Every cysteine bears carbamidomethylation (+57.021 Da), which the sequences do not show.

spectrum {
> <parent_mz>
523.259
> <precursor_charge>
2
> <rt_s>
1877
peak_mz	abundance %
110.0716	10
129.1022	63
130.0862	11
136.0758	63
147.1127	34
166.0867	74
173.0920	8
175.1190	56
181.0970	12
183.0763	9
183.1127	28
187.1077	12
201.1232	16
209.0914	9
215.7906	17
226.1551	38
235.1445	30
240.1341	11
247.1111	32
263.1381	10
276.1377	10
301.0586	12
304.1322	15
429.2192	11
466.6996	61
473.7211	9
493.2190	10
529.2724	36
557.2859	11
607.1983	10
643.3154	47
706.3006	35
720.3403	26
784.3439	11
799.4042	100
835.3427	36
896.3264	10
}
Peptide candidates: {"VM[+15.9949]GVNPQER": 0.99}
Molecular formula: C42H72N14O15S; Calculated monoisotopic mass: 1044.5022 Da; Backbone bonds with an ion: 6 of 8
Assigned peaks: 175.1190 is y1, 183.1127 is b2-CH4SO, 240.1341 is b3-CH4SO, 247.1111 is b2, 276.1377 is a3, 304.1322 is b3, 473.7211 is y8(2+), 529.2724 is y4, 643.3154 is y5, 799.4042 is y7

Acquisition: For digestion, trypsin was used. Acquired on Q Exactive HF.